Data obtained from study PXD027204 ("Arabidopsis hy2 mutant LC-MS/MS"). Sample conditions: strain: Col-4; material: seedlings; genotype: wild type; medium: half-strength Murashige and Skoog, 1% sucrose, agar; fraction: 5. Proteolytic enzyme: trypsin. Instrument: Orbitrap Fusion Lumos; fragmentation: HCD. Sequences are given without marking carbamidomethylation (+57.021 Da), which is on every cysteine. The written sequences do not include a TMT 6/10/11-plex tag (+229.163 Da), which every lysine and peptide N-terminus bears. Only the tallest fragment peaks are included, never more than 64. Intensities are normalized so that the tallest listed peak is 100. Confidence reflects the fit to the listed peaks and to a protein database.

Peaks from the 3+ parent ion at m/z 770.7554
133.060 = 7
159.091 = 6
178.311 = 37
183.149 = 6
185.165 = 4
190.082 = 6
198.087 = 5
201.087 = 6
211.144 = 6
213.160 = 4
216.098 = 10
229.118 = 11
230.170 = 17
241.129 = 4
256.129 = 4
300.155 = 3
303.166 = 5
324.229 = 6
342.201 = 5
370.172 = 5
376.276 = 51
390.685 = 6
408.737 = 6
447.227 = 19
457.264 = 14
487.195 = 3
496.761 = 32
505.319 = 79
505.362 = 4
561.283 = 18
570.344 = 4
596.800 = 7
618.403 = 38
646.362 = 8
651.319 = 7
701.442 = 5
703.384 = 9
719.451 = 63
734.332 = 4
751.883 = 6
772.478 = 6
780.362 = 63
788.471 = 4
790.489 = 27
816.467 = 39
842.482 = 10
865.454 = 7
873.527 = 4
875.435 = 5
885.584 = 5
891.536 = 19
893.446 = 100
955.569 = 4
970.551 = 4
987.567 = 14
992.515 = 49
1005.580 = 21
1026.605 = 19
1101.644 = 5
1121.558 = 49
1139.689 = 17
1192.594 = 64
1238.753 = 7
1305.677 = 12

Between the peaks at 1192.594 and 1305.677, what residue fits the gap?
The distance between the peaks is 113.083, which fits the residue mass of leucine or isoleucine (L/I), 113.084.

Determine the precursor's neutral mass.
2309.244 Da; that is (m/z − 1.00728) times 3.

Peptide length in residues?
16 amino acid residues.

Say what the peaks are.
185.165: int. LV-CO
198.087: int. NT-H2O
201.087: int. EA
213.160: int. LV
216.098: int. NT
229.118: int. VE
230.170: cleaved tag
300.155: int. VEA
342.201: int. ELV
376.276: y1+
505.319: y2+
618.403: y3+
651.319: b3+
701.442: y4-H2O+
719.451: y4+
772.478: y5-H2O+
780.362: b4+
790.489: y5+
865.454: a5+
873.527: y6-H2O+
875.435: b5-H2O+
891.536: y6+
893.446: b5+
987.567: y7-H2O+
992.515: b6+
1005.580: y7+
1101.644: y8-NH3+
1121.558: b7+
1192.594: b8+
1305.677: b9+

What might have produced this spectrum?
* YEEELVEAINTATLEK - 99%

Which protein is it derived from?
Pyruvate decarboxylase 3 (PDC3, Q9M039), residues 539 to 554; it is shared, with other genes numbering 2.

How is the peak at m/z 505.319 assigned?
m/z 505.319 represents y2+, namely the last 2 residues (EK), charge 1+.